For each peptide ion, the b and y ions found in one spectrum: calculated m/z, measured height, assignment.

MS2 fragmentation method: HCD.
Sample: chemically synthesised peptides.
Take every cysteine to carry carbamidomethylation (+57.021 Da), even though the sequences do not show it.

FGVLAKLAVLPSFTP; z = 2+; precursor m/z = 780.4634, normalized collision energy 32
moz:116.071, intensity:0.95, assignment:y1
moz:205.097, intensity:0.19, assignment:b2
moz:217.118, intensity:0.82, assignment:y2
moz:304.166, intensity:0.53, assignment:b3
moz:364.187, intensity:0.02, assignment:y3
moz:400.755, intensity:0.02, assignment:b8++
moz:417.250, intensity:0.17, assignment:b4
moz:450.289, intensity:0.04, assignment:b9++
moz:451.219, intensity:0.01, assignment:y4
moz:488.287, intensity:0.27, assignment:b5
moz:506.831, intensity:0.07, assignment:b10++
moz:548.271, intensity:0.30, assignment:y5
moz:555.358, intensity:0.04, assignment:b11++
moz:598.874, intensity:0.01, assignment:b12++
moz:616.382, intensity:0.16, assignment:b6
moz:661.356, intensity:0.16, assignment:y6
moz:722.932, intensity:0.03, assignment:b14++
moz:729.466, intensity:0.33, assignment:b7
moz:800.503, intensity:0.38, assignment:b8
moz:899.571, intensity:0.81, assignment:b9
moz:1012.655, intensity:1.00, assignment:b10
moz:1072.640, intensity:0.02, assignment:y10
moz:1143.677, intensity:0.02, assignment:y11
moz:1196.740, intensity:0.11, assignment:b12
moz:1343.809, intensity:0.05, assignment:b13
moz:1444.856, intensity:0.03, assignment:b14

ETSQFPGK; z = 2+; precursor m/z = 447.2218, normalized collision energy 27
moz:147.113, intensity:0.19, assignment:y1
moz:204.134, intensity:0.17, assignment:y2
moz:301.187, intensity:1.00, assignment:y3
moz:332.177, intensity:0.09, assignment:y6++
moz:382.701, intensity:0.03, assignment:y7++
moz:448.255, intensity:0.48, assignment:y4
moz:576.314, intensity:0.12, assignment:y5
moz:663.346, intensity:0.32, assignment:y6
moz:764.394, intensity:0.08, assignment:y7

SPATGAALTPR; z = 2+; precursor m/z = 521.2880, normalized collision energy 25
moz:175.119, intensity:0.01, assignment:y1
moz:185.092, intensity:0.34, assignment:b2
moz:256.129, intensity:0.41, assignment:b3
moz:272.172, intensity:0.18, assignment:y2
moz:357.177, intensity:0.41, assignment:b4
moz:373.219, intensity:0.24, assignment:y3
moz:393.727, intensity:0.02, assignment:y8++
moz:414.198, intensity:0.10, assignment:b5
moz:429.246, intensity:0.05, assignment:y9++
moz:477.772, intensity:0.48, assignment:y10++
moz:485.235, intensity:0.15, assignment:b6
moz:486.303, intensity:0.25, assignment:y4
moz:556.273, intensity:0.13, assignment:b7
moz:557.341, intensity:0.39, assignment:y5
moz:628.378, intensity:0.27, assignment:y6
moz:669.357, intensity:0.11, assignment:b8
moz:685.399, intensity:1.00, assignment:y7
moz:770.404, intensity:0.07, assignment:b9
moz:786.447, intensity:0.74, assignment:y8
moz:857.484, intensity:0.47, assignment:y9
moz:954.537, intensity:0.01, assignment:y10

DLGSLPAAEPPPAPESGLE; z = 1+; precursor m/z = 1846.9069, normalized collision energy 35
moz:229.118, intensity:0.01, assignment:b2
moz:286.140, intensity:0.01, assignment:b3
moz:373.172, intensity:0.01, assignment:b4
moz:405.198, intensity:0.02, assignment:y4
moz:486.256, intensity:0.01, assignment:b5
moz:583.309, intensity:0.01, assignment:b6
moz:631.293, intensity:0.25, assignment:y6
moz:654.346, intensity:0.01, assignment:b7
moz:702.330, intensity:0.02, assignment:y7
moz:799.383, intensity:0.13, assignment:y8
moz:854.425, intensity:0.01, assignment:b9
moz:896.436, intensity:0.39, assignment:y9
moz:993.489, intensity:1.00, assignment:y10
moz:1048.531, intensity:0.01, assignment:b11
moz:1122.531, intensity:0.01, assignment:y11
moz:1361.658, intensity:0.01, assignment:y14

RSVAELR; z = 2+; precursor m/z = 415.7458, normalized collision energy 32
moz:175.119, intensity:0.63, assignment:y1
moz:288.203, intensity:1.00, assignment:y2
moz:343.209, intensity:0.03, assignment:b3
moz:414.246, intensity:0.14, assignment:b4
moz:488.283, intensity:0.07, assignment:y4
moz:543.289, intensity:0.90, assignment:b5
moz:587.351, intensity:0.10, assignment:y5
moz:656.373, intensity:0.18, assignment:b6
moz:674.383, intensity:0.38, assignment:y6

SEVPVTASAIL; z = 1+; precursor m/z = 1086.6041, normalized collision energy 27
moz:217.082, intensity:0.08, assignment:b2
moz:316.150, intensity:0.18, assignment:b3
moz:413.203, intensity:0.17, assignment:b4
moz:512.271, intensity:0.20, assignment:b5
moz:575.340, intensity:0.12, assignment:y6
moz:613.319, intensity:0.25, assignment:b6
moz:684.356, intensity:0.63, assignment:b7
moz:842.425, intensity:1.00, assignment:b9
moz:870.529, intensity:0.09, assignment:y9
moz:955.509, intensity:0.84, assignment:b10

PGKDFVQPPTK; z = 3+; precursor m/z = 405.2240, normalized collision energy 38
moz:147.113, intensity:0.73, assignment:y1
moz:155.081, intensity:0.22, assignment:b2
moz:221.637, intensity:0.13, assignment:y4++
moz:248.160, intensity:0.32, assignment:y2
moz:283.176, intensity:0.16, assignment:b3
moz:345.213, intensity:0.82, assignment:y3
moz:398.203, intensity:0.22, assignment:b4
moz:442.266, intensity:1.00, assignment:y4
moz:545.272, intensity:0.16, assignment:b5
moz:644.340, intensity:0.06, assignment:b6

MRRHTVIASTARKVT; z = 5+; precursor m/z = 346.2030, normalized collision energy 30
moz:110.071, intensity:0.46, assignment:Imm-H
moz:120.066, intensity:0.36, assignment:y1
moz:194.441, intensity:0.06, assignment:b4+++
moz:228.124, intensity:0.11, assignment:b5+++
moz:291.158, intensity:0.38, assignment:b4++
moz:338.211, intensity:0.19, assignment:y6++
moz:341.682, intensity:0.40, assignment:b5++
moz:381.727, intensity:0.47, assignment:y7++
moz:391.216, intensity:1.00, assignment:b6++
moz:417.246, intensity:0.61, assignment:y8++
moz:444.250, intensity:0.35, assignment:b3
moz:447.758, intensity:0.29, assignment:b7++
moz:483.277, intensity:0.08, assignment:b8++
moz:574.367, intensity:0.36, assignment:y5
moz:675.415, intensity:0.44, assignment:y6
moz:762.447, intensity:0.52, assignment:y7
moz:833.484, intensity:0.18, assignment:y8

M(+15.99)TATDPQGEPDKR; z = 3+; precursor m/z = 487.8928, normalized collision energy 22
moz:152.111, intensity:0.07, assignment:y2++
moz:175.119, intensity:0.01, assignment:y1
moz:249.090, intensity:0.27, assignment:b2
moz:258.150, intensity:0.04, assignment:y4++
moz:303.214, intensity:0.15, assignment:y2
moz:320.127, intensity:0.06, assignment:b3
moz:322.672, intensity:0.01, assignment:y5++
moz:351.182, intensity:0.03, assignment:y6++
moz:415.212, intensity:0.01, assignment:y7++
moz:421.175, intensity:0.01, assignment:b4
moz:463.738, intensity:1.00, assignment:y8++
moz:515.294, intensity:0.11, assignment:y4
moz:521.252, intensity:0.17, assignment:y9++
moz:536.202, intensity:0.14, assignment:b5
moz:571.775, intensity:0.44, assignment:y10++
moz:607.294, intensity:0.85, assignment:y11++
moz:633.255, intensity:0.01, assignment:b6
moz:644.336, intensity:0.01, assignment:y5
moz:657.818, intensity:0.24, assignment:y12++
moz:701.358, intensity:0.09, assignment:y6
moz:761.313, intensity:0.01, assignment:b7
moz:818.335, intensity:0.01, assignment:b8
moz:829.416, intensity:0.01, assignment:y7
moz:926.469, intensity:0.01, assignment:y8
moz:947.378, intensity:0.02, assignment:b9
moz:1159.457, intensity:0.01, assignment:b11

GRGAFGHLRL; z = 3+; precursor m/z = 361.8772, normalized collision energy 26
moz:132.102, intensity:0.01, assignment:y1
moz:214.130, intensity:0.03, assignment:b2
moz:245.132, intensity:0.01, assignment:b5++
moz:269.677, intensity:0.62, assignment:y4++
moz:271.151, intensity:0.03, assignment:b3
moz:273.643, intensity:0.01, assignment:b6++
moz:288.203, intensity:0.33, assignment:y2
moz:298.187, intensity:0.20, assignment:y5++
moz:342.188, intensity:0.51, assignment:b4
moz:371.722, intensity:0.07, assignment:y6++
moz:398.714, intensity:0.02, assignment:b8++
moz:401.287, intensity:1.00, assignment:y3
moz:407.240, intensity:0.02, assignment:y7++
moz:435.751, intensity:0.09, assignment:y8++
moz:476.765, intensity:0.02, assignment:b9++
moz:489.257, intensity:0.16, assignment:b5
moz:538.346, intensity:0.35, assignment:y4
moz:546.278, intensity:0.86, assignment:b6
moz:595.367, intensity:0.35, assignment:y5
moz:683.337, intensity:0.03, assignment:b7
moz:742.436, intensity:0.03, assignment:y6
moz:796.421, intensity:0.01, assignment:b8

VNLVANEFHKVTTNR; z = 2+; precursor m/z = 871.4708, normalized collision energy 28
moz:175.119, intensity:0.11, assignment:y1
moz:214.119, intensity:0.50, assignment:b2
moz:327.203, intensity:1.00, assignment:b3
moz:390.210, intensity:0.12, assignment:y3
moz:426.271, intensity:0.21, assignment:b4
moz:491.257, intensity:0.67, assignment:y4
moz:590.326, intensity:0.40, assignment:y5
moz:623.320, intensity:0.17, assignment:y10++
moz:658.839, intensity:0.51, assignment:y11++
moz:708.373, intensity:0.57, assignment:y12++
moz:718.421, intensity:0.27, assignment:y6
moz:740.394, intensity:0.22, assignment:b7
moz:764.915, intensity:0.61, assignment:y13++
moz:821.937, intensity:0.30, assignment:y14++
moz:855.480, intensity:0.43, assignment:y7
moz:1002.548, intensity:0.37, assignment:y8
moz:1131.591, intensity:0.19, assignment:y9
moz:1152.616, intensity:0.34, assignment:b10
moz:1245.633, intensity:0.54, assignment:y10
moz:1251.684, intensity:0.17, assignment:b11
moz:1316.671, intensity:0.97, assignment:y11
moz:1415.739, intensity:0.17, assignment:y12
moz:1567.823, intensity:0.11, assignment:b14

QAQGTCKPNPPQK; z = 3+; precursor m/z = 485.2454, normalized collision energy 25
moz:147.113, intensity:0.04, assignment:y1
moz:200.103, intensity:0.13, assignment:b2
moz:235.142, intensity:0.02, assignment:y4++
moz:275.171, intensity:0.01, assignment:y2
moz:328.162, intensity:0.04, assignment:b3
moz:340.690, intensity:0.08, assignment:y6++
moz:372.224, intensity:0.03, assignment:y3
moz:385.183, intensity:0.01, assignment:b4
moz:404.737, intensity:0.05, assignment:y7++
moz:469.277, intensity:0.15, assignment:y4
moz:484.753, intensity:0.32, assignment:y8++
moz:535.277, intensity:0.18, assignment:y9++
moz:563.787, intensity:1.00, assignment:y10++
moz:583.320, intensity:0.02, assignment:y5
moz:627.817, intensity:0.31, assignment:y11++
moz:654.312, intensity:0.03, assignment:b12++
moz:663.335, intensity:0.14, assignment:y12++
moz:680.373, intensity:0.20, assignment:y6
moz:808.468, intensity:0.01, assignment:y7

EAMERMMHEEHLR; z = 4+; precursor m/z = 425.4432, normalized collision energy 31
moz:175.119, intensity:0.42, assignment:y1
moz:213.135, intensity:0.10, assignment:y3++
moz:274.140, intensity:0.03, assignment:y6+++
moz:277.656, intensity:0.05, assignment:y4++
moz:288.203, intensity:0.28, assignment:y2
moz:342.177, intensity:0.06, assignment:y5++
moz:410.707, intensity:0.47, assignment:y6++
moz:413.534, intensity:0.35, assignment:y9+++
moz:425.262, intensity:0.66, assignment:y3
moz:440.180, intensity:0.02, assignment:b7++
moz:456.548, intensity:0.85, assignment:y10+++
moz:476.227, intensity:0.09, assignment:y7++
moz:500.229, intensity:1.00, assignment:y11+++
moz:508.709, intensity:0.04, assignment:b8++
moz:523.908, intensity:0.24, assignment:y12+++
moz:541.747, intensity:0.05, assignment:y8++
moz:554.305, intensity:0.43, assignment:y4
moz:619.798, intensity:0.02, assignment:y9++
moz:683.347, intensity:0.48, assignment:y5
moz:749.839, intensity:0.02, assignment:y11++
moz:820.406, intensity:0.05, assignment:y6